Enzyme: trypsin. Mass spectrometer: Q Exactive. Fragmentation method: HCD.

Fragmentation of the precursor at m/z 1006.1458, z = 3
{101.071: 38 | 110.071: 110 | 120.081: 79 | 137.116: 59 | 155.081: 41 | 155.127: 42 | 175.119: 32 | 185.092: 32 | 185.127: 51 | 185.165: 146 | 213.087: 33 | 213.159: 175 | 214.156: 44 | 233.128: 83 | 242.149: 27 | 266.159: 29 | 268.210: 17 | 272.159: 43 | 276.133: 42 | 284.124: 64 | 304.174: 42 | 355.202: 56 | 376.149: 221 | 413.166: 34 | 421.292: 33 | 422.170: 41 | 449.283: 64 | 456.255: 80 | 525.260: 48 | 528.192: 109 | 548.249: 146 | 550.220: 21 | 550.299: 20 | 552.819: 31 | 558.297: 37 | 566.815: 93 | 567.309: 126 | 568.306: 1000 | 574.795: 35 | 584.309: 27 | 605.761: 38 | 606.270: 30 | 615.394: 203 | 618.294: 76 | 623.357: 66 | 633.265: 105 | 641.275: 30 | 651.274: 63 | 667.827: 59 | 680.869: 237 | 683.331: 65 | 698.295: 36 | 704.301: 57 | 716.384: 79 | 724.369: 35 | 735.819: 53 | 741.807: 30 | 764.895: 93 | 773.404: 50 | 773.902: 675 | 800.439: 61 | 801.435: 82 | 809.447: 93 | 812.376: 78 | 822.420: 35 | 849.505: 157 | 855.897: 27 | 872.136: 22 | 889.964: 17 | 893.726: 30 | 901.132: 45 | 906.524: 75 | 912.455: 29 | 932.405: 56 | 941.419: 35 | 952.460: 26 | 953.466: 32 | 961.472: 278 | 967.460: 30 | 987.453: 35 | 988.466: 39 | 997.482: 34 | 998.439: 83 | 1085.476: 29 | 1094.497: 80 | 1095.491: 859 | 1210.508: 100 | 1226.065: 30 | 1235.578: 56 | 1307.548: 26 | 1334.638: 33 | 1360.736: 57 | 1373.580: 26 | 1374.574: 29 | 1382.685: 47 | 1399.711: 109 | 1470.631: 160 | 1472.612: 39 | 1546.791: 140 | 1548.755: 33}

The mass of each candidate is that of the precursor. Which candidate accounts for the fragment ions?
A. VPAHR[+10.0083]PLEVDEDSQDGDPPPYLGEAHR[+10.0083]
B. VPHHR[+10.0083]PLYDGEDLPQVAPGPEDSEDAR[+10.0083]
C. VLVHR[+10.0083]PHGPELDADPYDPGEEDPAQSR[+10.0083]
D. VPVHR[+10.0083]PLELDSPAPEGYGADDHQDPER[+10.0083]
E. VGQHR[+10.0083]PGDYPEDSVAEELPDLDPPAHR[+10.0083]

Candidate C. In terms of matched b and y ions, the counts are 1 for A, 2 for B, 28 for C, 1 for D and 1 for E.

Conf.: almost certain
Annotation: {"imm(Q)": 101.071, "imm(H)": 110.071, "int(GP)": 155.081, "int(DP-CO)": 185.092, "y1": 185.127, "a2": 185.165, "int(DP)": 213.087, "b2": 213.159, "y2": 272.159, "int(GPE)": 284.124, "int(HR[+10.0083])": 304.174, "int(DPY)": 376.149, "int(PGEE)": 413.166, "a4": 421.292, "b4": 449.283, "int(PGEED)": 528.192, "y10^2": 548.249, "y5-H2O": 550.299, "b10-NH3^2": 558.297, "b10^2": 566.815, "y5": 568.306, "y11^2": 605.761, "b5": 615.394, "b11^2": 623.357, "int(PELDAD)": 641.275, "b12^2": 680.869, "y6": 683.331, "b13^2": 716.384, "y13^2": 735.819, "b14-H2O^2": 764.895, "b14^2": 773.902, "y7": 812.376, "b15^2": 822.420, "b7": 849.505, "b8": 906.524, "y8": 941.419, "b17-H2O^2": 952.460, "b17^2": 961.472, "y9": 998.439, "y10": 1095.491, "y11": 1210.508, "b12": 1360.736, "y12": 1373.580, "y12 13C": 1374.574, "y13": 1470.631, "b14": 1546.791}